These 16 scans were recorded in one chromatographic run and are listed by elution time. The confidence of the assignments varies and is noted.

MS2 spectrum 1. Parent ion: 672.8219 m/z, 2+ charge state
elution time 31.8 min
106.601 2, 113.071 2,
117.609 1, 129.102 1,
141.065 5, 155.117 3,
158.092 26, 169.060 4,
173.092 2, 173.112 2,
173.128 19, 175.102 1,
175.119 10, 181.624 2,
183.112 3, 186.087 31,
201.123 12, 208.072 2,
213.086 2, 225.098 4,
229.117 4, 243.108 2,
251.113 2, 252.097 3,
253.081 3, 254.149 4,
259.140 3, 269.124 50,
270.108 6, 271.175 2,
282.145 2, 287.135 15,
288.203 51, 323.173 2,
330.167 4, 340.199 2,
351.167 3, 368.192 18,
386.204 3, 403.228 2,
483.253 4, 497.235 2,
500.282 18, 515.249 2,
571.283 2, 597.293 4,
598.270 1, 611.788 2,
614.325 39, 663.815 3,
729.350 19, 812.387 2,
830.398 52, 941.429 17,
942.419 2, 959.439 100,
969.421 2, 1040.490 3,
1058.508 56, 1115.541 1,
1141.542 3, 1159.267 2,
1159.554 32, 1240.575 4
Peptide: NATVETDNPDLR, probability 0.99
Theoretical neutral mass: 1343.6317 Da; Error: -1.8 ppm; Cleavages seen: 10 of 11; Stretches of unproven order: N1-A2
Fragment assignments: {"158.092": "a(2)", "169.060": "b(2)-NH3", "173.092": "int AT", "173.128": "int TV-CO", "175.119": "y(1)", "183.112": "int TV-H2O", "186.087": "b(2)", "201.123": "int TV", "213.086": "int PD", "229.117": "int VE", "259.140": "a(3)", "269.124": "b(3)-H2O", "270.108": "b(3)-NH3", "271.175": "y(2)-NH3", "287.135": "b(3)", "288.203": "y(2)", "330.167": "int TVE", "368.192": "b(4)-H2O", "386.204": "b(4)", "403.228": "y(3)", "483.253": "y(4)-NH3", "497.235": "b(5)-H2O", "500.282": "y(4)", "515.249": "b(5)", "571.283": "y(10)-H2O²⁺", "597.293": "y(5)-NH3", "614.325": "y(5)", "663.815": "p-H2O²⁺", "729.350": "y(6)", "812.387": "y(7)-H2O", "830.398": "y(7)", "941.429": "y(8)-H2O", "942.419": "b(9)", "959.439": "y(8)", "1040.490": "y(9)-H2O", "1058.508": "y(9)", "1141.542": "y(10)-H2O", "1159.554": "y(10)"}

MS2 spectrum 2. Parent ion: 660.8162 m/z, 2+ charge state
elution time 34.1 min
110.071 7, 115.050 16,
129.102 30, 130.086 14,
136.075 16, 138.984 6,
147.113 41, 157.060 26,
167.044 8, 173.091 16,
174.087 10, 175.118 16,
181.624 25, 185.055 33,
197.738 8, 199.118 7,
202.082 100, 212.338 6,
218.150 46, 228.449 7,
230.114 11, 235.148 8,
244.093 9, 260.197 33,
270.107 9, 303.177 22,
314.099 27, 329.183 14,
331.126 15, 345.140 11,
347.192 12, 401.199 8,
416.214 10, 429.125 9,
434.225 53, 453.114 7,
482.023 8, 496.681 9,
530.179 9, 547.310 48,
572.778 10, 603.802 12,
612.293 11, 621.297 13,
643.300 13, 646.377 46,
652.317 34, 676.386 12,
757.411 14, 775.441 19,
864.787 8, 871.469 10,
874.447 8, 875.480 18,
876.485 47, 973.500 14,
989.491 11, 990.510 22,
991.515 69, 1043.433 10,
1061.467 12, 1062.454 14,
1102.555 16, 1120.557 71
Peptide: SNEDTQVLSEAK, probability 0.99
Theoretical neutral mass: 1319.6205 Da; Error: -2.0 ppm; Cleavages seen: 9 of 11; Stretches of unproven order: S1-N2, T5-Q6
Fragment assignments: {"129.102": "y(1)-H2O", "130.086": "y(1)-NH3", "147.113": "y(1)", "174.087": "a(2)", "185.055": "b(2)-NH3", "202.082": "b(2)", "218.150": "y(2)", "230.114": "int TQ", "244.093": "int NE", "314.099": "b(3)-NH3", "329.183": "y(3)-H2O", "331.126": "b(3)", "345.140": "int DTQ", "347.192": "y(3)", "416.214": "y(4)-H2O", "429.125": "b(4)-NH3", "434.225": "y(4)", "547.310": "y(5)", "646.377": "y(6)", "757.411": "y(7)-NH3", "875.480": "y(8)", "990.510": "y(9)"}

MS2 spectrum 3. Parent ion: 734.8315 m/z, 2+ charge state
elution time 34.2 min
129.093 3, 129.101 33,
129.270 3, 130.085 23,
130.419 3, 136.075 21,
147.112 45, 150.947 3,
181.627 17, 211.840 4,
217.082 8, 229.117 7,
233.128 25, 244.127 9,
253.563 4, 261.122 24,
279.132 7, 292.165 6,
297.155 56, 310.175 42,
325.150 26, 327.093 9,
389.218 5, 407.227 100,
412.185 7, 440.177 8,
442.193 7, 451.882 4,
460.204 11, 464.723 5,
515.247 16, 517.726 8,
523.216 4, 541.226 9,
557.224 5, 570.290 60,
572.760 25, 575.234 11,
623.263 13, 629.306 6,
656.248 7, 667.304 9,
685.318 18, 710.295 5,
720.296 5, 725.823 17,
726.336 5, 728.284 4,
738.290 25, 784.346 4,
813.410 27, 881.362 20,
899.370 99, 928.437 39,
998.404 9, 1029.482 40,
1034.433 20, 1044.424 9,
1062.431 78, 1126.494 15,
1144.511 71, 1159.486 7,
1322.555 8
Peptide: N(-nh3)GGIDTDKDYPYK, probability 0.70; else other, probability 0.30
Fragment assignments: {"129.101": "y(1)-H2O", "130.085": "y(1)-NH3", "136.075": "Y immonium", "147.112": "y(1)", "217.082": "int DT", "229.117": "int ID", "233.128": "int YP-CO", "244.127": "int DK", "261.122": "int YP", "292.165": "y(2)-H2O", "297.155": "a(4)", "310.175": "y(2)", "325.150": "b(4)", "389.218": "y(3)-H2O", "407.227": "y(3)", "412.185": "a(5)", "440.177": "b(5)", "460.204": "int DTDK", "464.723": "y(7)²⁺", "515.247": "y(8)²⁺", "523.216": "b(6)-H2O", "541.226": "b(6)", "570.290": "y(4)", "572.760": "y(9)²⁺", "629.306": "y(10)²⁺", "656.248": "b(7)", "667.304": "y(5)-H2O", "685.318": "y(5)", "725.823": "p-H2O²⁺", "784.346": "b(8)", "813.410": "y(6)", "881.362": "b(9)-H2O", "899.370": "b(9)", "928.437": "y(7)", "1029.482": "y(8)", "1034.433": "a(10)", "1044.424": "b(10)-H2O", "1062.431": "b(10)", "1126.494": "y(9)-H2O", "1144.511": "y(9)", "1159.486": "b(11)", "1322.555": "b(12)"}

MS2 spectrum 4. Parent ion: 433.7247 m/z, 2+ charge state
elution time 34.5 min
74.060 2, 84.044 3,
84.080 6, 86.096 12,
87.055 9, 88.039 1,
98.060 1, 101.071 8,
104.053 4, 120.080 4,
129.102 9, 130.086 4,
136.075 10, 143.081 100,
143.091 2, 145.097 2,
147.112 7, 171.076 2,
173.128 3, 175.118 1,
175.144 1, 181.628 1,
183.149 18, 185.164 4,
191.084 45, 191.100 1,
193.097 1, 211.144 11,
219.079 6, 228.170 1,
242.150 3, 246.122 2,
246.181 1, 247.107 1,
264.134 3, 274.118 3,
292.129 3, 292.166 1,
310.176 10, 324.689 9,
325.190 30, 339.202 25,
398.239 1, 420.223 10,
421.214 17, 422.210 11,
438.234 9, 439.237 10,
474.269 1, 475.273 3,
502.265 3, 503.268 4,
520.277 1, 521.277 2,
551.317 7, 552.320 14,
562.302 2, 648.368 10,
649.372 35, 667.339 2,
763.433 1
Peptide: SMPIQYK, probability 0.85; else other, probability 0.15
Theoretical neutral mass: 865.4368 Da; Error: -2.2 ppm; Cleavages seen: 5 of 6; Stretches of unproven order: S1-M2
Fragment assignments: {"84.044": "Q-NH3 immonium", "84.080": "K-NH3 immonium", "86.096": "L/I immonium", "101.071": "Q immonium", "104.053": "M immonium", "129.102": "y(1)-H2O", "130.086": "y(1)-NH3", "136.075": "Y immonium", "147.112": "y(1)", "191.084": "a(2)", "219.079": "b(2)", "292.166": "y(2)-H2O", "310.176": "y(2)", "324.689": "y(5)²⁺", "339.202": "int PIQ", "420.223": "y(3)-H2O", "438.234": "y(3)", "502.265": "int PIQY", "551.317": "y(4)", "648.368": "y(5)"}

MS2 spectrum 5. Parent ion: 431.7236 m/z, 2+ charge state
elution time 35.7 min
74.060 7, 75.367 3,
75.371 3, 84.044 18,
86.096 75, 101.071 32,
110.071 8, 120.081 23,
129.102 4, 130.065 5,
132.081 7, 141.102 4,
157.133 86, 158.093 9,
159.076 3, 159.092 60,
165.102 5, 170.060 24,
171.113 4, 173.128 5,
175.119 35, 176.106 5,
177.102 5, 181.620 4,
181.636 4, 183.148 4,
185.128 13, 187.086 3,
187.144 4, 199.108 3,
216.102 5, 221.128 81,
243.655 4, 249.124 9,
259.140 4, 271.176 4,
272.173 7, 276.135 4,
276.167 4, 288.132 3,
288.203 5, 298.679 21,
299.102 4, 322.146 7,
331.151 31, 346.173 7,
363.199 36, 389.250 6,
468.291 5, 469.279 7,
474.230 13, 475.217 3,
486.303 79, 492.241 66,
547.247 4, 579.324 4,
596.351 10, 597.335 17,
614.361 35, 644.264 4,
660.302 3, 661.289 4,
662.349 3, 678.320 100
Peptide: ALWESTR, probability 0.99
Theoretical neutral mass: 861.4345 Da; Error: -2.1 ppm; Cleavages seen: 5 of 6; Stretches of unproven order: A1-L2
Fragment assignments: {"74.060": "T immonium", "84.044": "E-H2O immonium", "86.096": "L/I immonium", "157.133": "a(2)", "158.093": "y(1)-NH3", "159.092": "W immonium", "175.119": "y(1)", "185.128": "b(2)", "259.140": "y(2)-NH3", "276.167": "y(2)", "331.151": "y(5)-NH3²⁺", "346.173": "y(3)-NH3", "363.199": "y(3)", "474.230": "y(4)-H2O", "475.217": "y(4)-NH3", "492.241": "y(4)", "661.289": "y(5)-NH3", "678.320": "y(5)"}

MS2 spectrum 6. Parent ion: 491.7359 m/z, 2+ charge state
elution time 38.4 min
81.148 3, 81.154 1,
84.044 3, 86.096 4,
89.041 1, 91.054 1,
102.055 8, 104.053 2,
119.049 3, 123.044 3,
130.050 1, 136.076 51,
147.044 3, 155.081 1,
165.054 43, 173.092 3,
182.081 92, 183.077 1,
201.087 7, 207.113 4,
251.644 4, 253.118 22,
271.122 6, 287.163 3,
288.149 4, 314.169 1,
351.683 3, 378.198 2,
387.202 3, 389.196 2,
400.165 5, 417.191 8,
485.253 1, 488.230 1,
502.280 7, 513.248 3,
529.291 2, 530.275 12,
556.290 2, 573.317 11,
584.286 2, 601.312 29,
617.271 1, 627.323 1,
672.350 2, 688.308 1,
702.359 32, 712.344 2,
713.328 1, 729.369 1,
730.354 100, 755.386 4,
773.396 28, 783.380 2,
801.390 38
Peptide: MREIAEAY, probability 0.99
Theoretical neutral mass: 981.4590 Da; Error: -1.7 ppm; Cleavages seen: 6 of 7; Stretches of unproven order: M1-R2
Fragment assignments: {"84.044": "E-H2O immonium", "86.096": "L/I immonium", "102.055": "E immonium", "104.053": "M immonium", "136.076": "Y immonium", "173.092": "int AE-CO", "182.081": "y(1)", "183.077": "int AE-H2O", "201.087": "int AE", "253.118": "y(2)", "271.122": "b(2)-NH3", "288.149": "b(2)", "314.169": "int EIA", "389.196": "a(3)", "400.165": "b(3)-NH3", "417.191": "b(3)", "502.280": "a(4)", "513.248": "b(4)-NH3", "530.275": "b(4)", "573.317": "a(5)", "584.286": "b(5)-NH3", "601.312": "b(5)", "702.359": "a(6)", "712.344": "b(6)-H2O", "713.328": "b(6)-NH3", "730.354": "b(6)", "773.396": "a(7)", "783.380": "b(7)-H2O", "801.390": "b(7)"}

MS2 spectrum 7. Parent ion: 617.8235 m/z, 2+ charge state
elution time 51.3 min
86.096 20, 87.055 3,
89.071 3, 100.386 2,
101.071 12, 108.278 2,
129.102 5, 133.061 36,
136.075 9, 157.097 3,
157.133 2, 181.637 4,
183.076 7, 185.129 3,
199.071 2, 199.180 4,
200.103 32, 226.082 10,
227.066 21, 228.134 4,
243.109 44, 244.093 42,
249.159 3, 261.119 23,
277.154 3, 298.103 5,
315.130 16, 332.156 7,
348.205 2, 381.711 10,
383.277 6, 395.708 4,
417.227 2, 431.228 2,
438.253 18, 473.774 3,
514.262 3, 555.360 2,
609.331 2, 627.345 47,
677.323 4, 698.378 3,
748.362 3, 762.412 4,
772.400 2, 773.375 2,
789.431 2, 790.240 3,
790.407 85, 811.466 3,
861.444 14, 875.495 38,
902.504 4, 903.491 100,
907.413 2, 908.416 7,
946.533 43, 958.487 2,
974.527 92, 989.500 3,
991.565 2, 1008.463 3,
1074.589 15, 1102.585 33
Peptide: LLREDYLAQN, probability 0.99
Theoretical neutral mass: 1233.6354 Da; Error: -2.4 ppm; Cleavages seen: 7 of 9; Stretches of unproven order: E4-D5
Fragment assignments: {"86.096": "L/I immonium", "87.055": "N immonium", "101.071": "Q immonium", "133.061": "y(1)", "136.075": "Y immonium", "157.133": "int LA-CO", "185.129": "int LA", "199.180": "a(2)", "200.103": "int AQ", "243.109": "y(2)-H2O", "244.093": "y(2)-NH3", "249.159": "int YL-CO", "261.119": "y(2)", "277.154": "int YL", "315.130": "y(3)-NH3", "332.156": "y(3)", "383.277": "b(3)", "395.708": "b(6)²⁺", "514.262": "int LRED", "609.331": "b(5)-H2O", "627.345": "b(5)", "762.412": "a(6)", "772.400": "b(6)-H2O", "773.375": "b(6)-NH3", "790.407": "b(6)", "875.495": "a(7)", "903.491": "b(7)", "946.533": "a(8)", "974.527": "b(8)", "1008.463": "y(8)", "1074.589": "a(9)", "1102.585": "b(9)"}

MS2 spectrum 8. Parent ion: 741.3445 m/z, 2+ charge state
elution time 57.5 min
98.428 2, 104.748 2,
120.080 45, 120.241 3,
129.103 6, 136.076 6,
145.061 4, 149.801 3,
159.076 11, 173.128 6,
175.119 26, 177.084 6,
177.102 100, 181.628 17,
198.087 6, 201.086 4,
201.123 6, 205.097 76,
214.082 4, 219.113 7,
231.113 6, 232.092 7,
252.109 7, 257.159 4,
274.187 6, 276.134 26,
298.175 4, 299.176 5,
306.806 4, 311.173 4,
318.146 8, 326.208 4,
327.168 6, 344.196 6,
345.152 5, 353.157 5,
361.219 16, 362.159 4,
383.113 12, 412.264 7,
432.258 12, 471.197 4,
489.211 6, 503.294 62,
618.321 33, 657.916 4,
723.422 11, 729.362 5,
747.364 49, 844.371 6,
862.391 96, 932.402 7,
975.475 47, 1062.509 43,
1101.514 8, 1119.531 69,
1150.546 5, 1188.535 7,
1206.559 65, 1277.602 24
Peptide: GFASGSLDEDAASVR, probability 0.99
Theoretical neutral mass: 1480.6794 Da; Error: -3.3 ppm; Cleavages seen: 13 of 14; Stretches of unproven order: G1-F2
Fragment assignments: {"120.080": "F immonium", "145.061": "int SG", "159.076": "int AS", "173.128": "int SL-CO", "175.119": "y(1)", "177.102": "a(2)", "201.123": "int SL", "205.097": "b(2)", "214.082": "int SGS-H2O", "219.113": "int FA", "232.092": "int SGS", "257.159": "y(2)-NH3", "274.187": "y(2)", "276.134": "b(3)", "344.196": "y(3)-NH3", "345.152": "b(4)-H2O", "361.219": "y(3)", "432.258": "y(4)", "489.211": "b(6)-H2O", "503.294": "y(5)", "618.321": "y(6)", "747.364": "y(7)", "862.391": "y(8)", "975.475": "y(9)", "1062.509": "y(10)", "1101.514": "y(11)-H2O", "1119.531": "y(11)", "1206.559": "y(12)", "1277.602": "y(13)"}

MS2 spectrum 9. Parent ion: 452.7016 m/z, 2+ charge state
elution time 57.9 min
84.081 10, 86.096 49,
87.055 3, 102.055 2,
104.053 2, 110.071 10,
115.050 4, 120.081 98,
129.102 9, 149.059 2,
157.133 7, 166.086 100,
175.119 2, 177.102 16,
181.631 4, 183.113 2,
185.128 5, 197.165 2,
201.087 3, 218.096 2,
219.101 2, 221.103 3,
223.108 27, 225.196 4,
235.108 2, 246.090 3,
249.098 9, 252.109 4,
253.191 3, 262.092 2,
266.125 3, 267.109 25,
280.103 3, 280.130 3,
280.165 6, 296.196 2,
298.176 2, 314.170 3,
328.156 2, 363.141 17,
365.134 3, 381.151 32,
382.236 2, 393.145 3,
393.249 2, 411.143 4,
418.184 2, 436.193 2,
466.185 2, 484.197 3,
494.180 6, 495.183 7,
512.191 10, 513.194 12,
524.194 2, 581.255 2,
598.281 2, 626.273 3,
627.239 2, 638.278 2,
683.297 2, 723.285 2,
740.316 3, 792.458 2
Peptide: EHNMLGGF, probability 0.99
Theoretical neutral mass: 903.3909 Da; Error: -2.5 ppm; Cleavages seen: 6 of 7; Stretches of unproven order: E1-H2
Fragment assignments: {"86.096": "L/I immonium", "87.055": "N immonium", "102.055": "a(1)", "104.053": "M immonium", "110.071": "H immonium", "115.050": "int GG", "120.081": "F immonium", "166.086": "y(1)", "218.096": "int NM-CO", "223.108": "y(2)", "246.090": "int NM", "249.098": "b(2)-H2O", "252.109": "int HN", "267.109": "b(2)", "280.130": "y(3)", "363.141": "b(3)-H2O", "381.151": "b(3)", "484.197": "a(4)", "494.180": "b(4)-H2O", "512.191": "b(4)"}

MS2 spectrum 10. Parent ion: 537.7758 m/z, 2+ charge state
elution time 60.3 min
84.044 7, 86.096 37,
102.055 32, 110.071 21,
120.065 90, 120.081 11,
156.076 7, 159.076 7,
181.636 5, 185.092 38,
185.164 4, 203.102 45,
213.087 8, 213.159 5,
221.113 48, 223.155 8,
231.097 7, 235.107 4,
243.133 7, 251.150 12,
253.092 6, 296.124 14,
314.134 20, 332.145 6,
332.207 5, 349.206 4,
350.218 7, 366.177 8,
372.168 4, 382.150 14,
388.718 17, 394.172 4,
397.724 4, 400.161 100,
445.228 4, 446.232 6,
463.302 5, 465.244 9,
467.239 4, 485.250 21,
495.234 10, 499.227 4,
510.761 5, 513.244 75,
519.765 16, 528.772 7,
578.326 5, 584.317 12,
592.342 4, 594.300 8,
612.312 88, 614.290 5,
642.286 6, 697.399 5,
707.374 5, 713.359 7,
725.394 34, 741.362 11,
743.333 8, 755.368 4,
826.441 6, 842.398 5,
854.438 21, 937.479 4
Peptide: FDHIVIETT, probability 0.99
Theoretical neutral mass: 1073.5393 Da; Error: -2.1 ppm; Cleavages seen: 6 of 8; Stretches of unproven order: F1-H3
Fragment assignments: {"84.044": "E-H2O immonium", "86.096": "L/I immonium", "102.055": "y(1)-H2O", "110.071": "H immonium", "120.065": "y(1)", "120.081": "F immonium", "185.164": "int IV-CO", "203.102": "y(2)-H2O", "213.087": "int ET-H2O", "213.159": "int IV", "221.113": "y(2)", "223.155": "int HI-CO", "231.097": "int ET", "235.107": "a(2)", "243.133": "int IE", "251.150": "int HI", "253.092": "int DH", "332.145": "y(3)-H2O", "350.218": "int HIV", "366.177": "int DHI", "372.168": "a(3)", "382.150": "b(3)-H2O", "397.724": "y(7)-H2O²⁺", "400.161": "b(3)", "445.228": "y(4)-H2O", "463.302": "int HIVI", "465.244": "int DHIV", "485.250": "a(4)", "495.234": "b(4)-H2O", "513.244": "b(4)", "528.772": "p-H2O²⁺", "584.317": "a(5)", "594.300": "b(5)-H2O", "612.312": "b(5)", "697.399": "a(6)", "725.394": "b(6)", "826.441": "a(7)", "854.438": "b(7)", "937.479": "b(8)-H2O"}

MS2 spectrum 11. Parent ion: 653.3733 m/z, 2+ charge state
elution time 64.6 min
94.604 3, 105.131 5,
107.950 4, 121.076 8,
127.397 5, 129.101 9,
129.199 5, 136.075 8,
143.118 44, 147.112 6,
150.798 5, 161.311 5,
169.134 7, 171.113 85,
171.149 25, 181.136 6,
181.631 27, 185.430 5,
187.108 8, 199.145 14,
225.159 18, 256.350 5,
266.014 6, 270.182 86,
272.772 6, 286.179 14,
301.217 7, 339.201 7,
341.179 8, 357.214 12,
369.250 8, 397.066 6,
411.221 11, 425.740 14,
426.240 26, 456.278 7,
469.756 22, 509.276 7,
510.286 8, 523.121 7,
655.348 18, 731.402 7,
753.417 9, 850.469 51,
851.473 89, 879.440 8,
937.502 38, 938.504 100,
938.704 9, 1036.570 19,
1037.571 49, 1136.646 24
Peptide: AVVVSPVGSVTYK, probability 0.99
Theoretical neutral mass: 1304.7340 Da; Error: -1.5 ppm; Cleavages seen: 8 of 12; Stretches of unproven order: A1-V2, V7-S9, T11-Y12
Fragment assignments: {"129.101": "y(1)-H2O", "136.075": "Y immonium", "143.118": "a(2)", "147.112": "y(1)", "171.113": "b(2)", "270.182": "b(3)", "286.179": "int VVS", "369.250": "b(4)", "411.221": "y(3)", "425.740": "y(8)²⁺", "456.278": "b(5)", "510.286": "y(4)", "753.417": "y(7)", "850.469": "y(8)", "937.502": "y(9)", "1036.570": "y(10)"}

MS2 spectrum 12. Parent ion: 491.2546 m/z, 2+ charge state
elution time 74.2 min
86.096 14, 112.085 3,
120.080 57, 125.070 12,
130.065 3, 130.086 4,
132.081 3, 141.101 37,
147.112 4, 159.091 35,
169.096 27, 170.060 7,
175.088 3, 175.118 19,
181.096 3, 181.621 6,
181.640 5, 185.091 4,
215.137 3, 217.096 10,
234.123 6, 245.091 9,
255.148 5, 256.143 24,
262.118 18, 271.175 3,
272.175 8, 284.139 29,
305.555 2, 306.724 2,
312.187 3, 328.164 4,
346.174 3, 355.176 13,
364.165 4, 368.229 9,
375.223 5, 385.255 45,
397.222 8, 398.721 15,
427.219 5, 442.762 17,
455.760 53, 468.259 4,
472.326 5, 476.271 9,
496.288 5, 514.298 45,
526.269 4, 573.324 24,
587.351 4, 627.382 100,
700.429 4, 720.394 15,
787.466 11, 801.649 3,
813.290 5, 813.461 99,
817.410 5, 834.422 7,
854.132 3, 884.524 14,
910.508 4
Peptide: FNFPTIDK, probability 0.90
Theoretical neutral mass: 980.4967 Da; Error: -2.1 ppm; Cleavages seen: 6 of 7; Source protein: Ribulose bisphosphate carboxylase large chain (rbcL, O03042); Species: Arabidopsis thaliana; Stretches of unproven order: I6-D7
Fragment assignments: {"86.096": "L/I immonium", "120.080": "F immonium", "130.086": "y(1)-NH3", "147.112": "y(1)", "234.123": "a(2)", "245.091": "b(2)-NH3", "262.118": "b(2)", "375.223": "y(3)", "476.271": "y(4)", "573.324": "y(5)", "720.394": "y(6)", "817.410": "y(7)-NH3", "834.422": "y(7)"}

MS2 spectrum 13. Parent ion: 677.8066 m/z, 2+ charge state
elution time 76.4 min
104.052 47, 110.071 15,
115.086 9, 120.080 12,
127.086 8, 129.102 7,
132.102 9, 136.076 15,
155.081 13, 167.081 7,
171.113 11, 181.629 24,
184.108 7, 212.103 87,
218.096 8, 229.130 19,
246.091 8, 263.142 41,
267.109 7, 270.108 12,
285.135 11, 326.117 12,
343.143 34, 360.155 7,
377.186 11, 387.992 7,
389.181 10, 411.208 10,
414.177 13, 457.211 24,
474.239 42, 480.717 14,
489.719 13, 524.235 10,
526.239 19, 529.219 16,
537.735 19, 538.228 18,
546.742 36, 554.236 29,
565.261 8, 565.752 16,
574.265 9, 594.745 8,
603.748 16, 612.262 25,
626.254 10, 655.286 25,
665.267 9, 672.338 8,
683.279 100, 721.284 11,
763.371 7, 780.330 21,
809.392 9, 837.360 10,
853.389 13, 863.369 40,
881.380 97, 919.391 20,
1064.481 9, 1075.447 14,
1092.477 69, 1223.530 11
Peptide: GPDFHEPTPNML, probability 0.99
Theoretical neutral mass: 1353.6023 Da; Error: -2.7 ppm; Cleavages seen: 9 of 11; Source protein: Protein PLASTID TRANSCRIPTIONALLY ACTIVE 12, chloroplastic (PTAC12, F4IHY7); Species: Arabidopsis thaliana; Stretches of unproven order: G1-P2, F4-H5
Fragment assignments: {"104.052": "M immonium", "110.071": "H immonium", "120.080": "F immonium", "127.086": "a(2)", "132.102": "y(1)", "155.081": "b(2)", "184.108": "int PN-CO", "212.103": "int PN", "218.096": "int NM-CO", "246.091": "int NM", "263.142": "y(2)", "267.109": "int HE", "270.108": "b(3)", "285.135": "int FH", "343.143": "int PNM", "360.155": "y(3)-NH3", "377.186": "y(3)", "414.177": "int FHE", "457.211": "y(4)-NH3", "474.239": "y(4)", "480.717": "b(9)-H2O²⁺", "489.719": "b(9)²⁺", "526.239": "a(5)", "537.735": "b(10)-H2O²⁺", "538.228": "b(10)-NH3²⁺", "546.742": "b(10)²⁺", "554.236": "b(5)", "603.748": "b(11)-NH3²⁺", "612.262": "b(11)²⁺", "626.254": "int PDFHE", "655.286": "a(6)", "665.267": "b(6)-H2O", "672.338": "y(6)", "683.279": "b(6)", "780.330": "b(7)", "853.389": "a(8)", "863.369": "b(8)-H2O", "881.380": "b(8)", "1064.481": "a(10)", "1075.447": "b(10)-NH3", "1092.477": "b(10)"}

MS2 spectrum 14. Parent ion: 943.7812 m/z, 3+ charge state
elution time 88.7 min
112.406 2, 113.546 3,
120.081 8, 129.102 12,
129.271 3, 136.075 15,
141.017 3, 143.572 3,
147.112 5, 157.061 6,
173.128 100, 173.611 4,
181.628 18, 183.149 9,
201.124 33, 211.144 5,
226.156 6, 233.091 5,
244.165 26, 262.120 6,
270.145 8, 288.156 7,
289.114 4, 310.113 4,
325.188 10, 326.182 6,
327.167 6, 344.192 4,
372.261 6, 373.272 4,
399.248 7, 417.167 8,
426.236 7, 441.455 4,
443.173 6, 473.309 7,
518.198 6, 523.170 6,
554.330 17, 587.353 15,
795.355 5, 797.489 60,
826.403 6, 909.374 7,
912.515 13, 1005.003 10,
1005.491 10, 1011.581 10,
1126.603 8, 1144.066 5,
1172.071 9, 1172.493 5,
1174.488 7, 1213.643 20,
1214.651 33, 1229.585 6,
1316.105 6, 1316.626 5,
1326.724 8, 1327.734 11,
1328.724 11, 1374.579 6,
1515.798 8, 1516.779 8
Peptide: SISSGGGGGYGSGSGFGMISDVDPINTKPK, probability 0.90
Theoretical neutral mass: 2828.3287 Da; Error: -2.4 ppm; Cleavages seen: 13 of 29; Stretches of unproven order: S1-I2, S4-M18, P24-I25
Fragment assignments: {"120.081": "F immonium", "129.102": "y(1)-H2O", "136.075": "Y immonium", "147.112": "y(1)", "173.128": "a(2)", "183.149": "int PI-CO", "201.124": "b(2)", "211.144": "int PI", "226.156": "y(2)-H2O", "244.165": "y(2)", "262.120": "int GFG", "270.145": "b(3)-H2O", "288.156": "b(3)", "289.114": "int SSGG", "325.188": "int PIN", "326.182": "int NTK-H2O", "344.192": "int NTK", "372.261": "y(3)", "399.248": "y(7)²⁺", "426.236": "int PINT", "473.309": "y(4)", "554.330": "int PINTK", "587.353": "y(5)", "797.489": "y(7)", "912.515": "y(8)", "1011.581": "y(9)", "1126.603": "y(10)", "1213.643": "y(11)", "1326.724": "y(12)", "1327.734": "y(12) M+1"}

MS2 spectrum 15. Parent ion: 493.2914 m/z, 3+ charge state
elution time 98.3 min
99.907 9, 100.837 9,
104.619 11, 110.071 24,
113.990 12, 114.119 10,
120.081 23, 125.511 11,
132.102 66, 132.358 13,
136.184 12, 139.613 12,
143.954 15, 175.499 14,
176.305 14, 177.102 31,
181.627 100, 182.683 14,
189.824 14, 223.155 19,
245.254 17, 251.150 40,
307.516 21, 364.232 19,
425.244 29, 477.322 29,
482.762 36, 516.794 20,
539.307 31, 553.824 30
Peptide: HLILKEDDIVGIL, probability 0.99
Theoretical neutral mass: 1476.8552 Da; Error: -1.9 ppm; Cleavages seen: 7 of 12; Source protein: 20 kDa chaperonin, chloroplastic (CPN20, O65282); Species: Arabidopsis thaliana; Stretches of unproven order: H1-L2, K5-D7, V10-I12
Fragment assignments: {"110.071": "H immonium", "132.102": "y(1)", "223.155": "a(2)", "251.150": "b(2)", "364.232": "b(3)", "425.244": "b(7)²⁺", "477.322": "b(4)", "482.762": "b(8)²⁺", "539.307": "b(9)²⁺"}

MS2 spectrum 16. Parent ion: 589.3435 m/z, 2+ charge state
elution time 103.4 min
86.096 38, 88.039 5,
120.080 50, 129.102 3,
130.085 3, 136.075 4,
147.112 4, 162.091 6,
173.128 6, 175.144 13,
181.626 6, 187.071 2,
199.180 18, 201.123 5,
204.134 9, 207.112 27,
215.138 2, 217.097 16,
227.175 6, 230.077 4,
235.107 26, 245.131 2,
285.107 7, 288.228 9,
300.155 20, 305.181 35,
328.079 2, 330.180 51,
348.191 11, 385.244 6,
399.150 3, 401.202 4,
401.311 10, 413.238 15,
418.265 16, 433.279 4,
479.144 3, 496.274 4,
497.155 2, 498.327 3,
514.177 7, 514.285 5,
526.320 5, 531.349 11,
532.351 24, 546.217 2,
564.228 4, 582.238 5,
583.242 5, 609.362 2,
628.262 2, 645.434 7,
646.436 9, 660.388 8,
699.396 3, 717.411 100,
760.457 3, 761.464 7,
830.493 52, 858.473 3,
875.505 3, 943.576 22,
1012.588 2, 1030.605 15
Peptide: FSLIGEIITGK, probability 0.99
Theoretical neutral mass: 1176.6754 Da; Error: -2.5 ppm; Cleavages seen: 10 of 10; Stretches of unproven order: none
Fragment assignments: {"86.096": "L/I immonium", "120.080": "F immonium", "129.102": "y(1)-H2O", "130.085": "y(1)-NH3", "147.112": "y(1)", "173.128": "int SL-CO", "187.071": "int GE", "199.180": "int LI-CO", "201.123": "int SL", "204.134": "y(2)", "207.112": "a(2)", "215.138": "int IT", "217.097": "b(2)-H2O", "227.175": "int LI", "235.107": "b(2)", "300.155": "int IGE", "305.181": "y(3)", "330.180": "b(3)-H2O", "348.191": "b(3)", "385.244": "int IITG", "413.238": "int LIGE", "418.265": "y(4)", "531.349": "y(5)", "660.388": "y(6)", "699.396": "y(7)-H2O", "717.411": "y(7)", "830.493": "y(8)", "943.576": "y(9)", "1030.605": "y(10)"}

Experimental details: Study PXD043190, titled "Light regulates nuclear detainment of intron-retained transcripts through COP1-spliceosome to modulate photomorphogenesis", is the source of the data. The biological source of the sample is Arabidopsis thaliana. Digestion of the proteins employed trypsin. Recorded with HCD fragmentation (instrument: Orbitrap Fusion).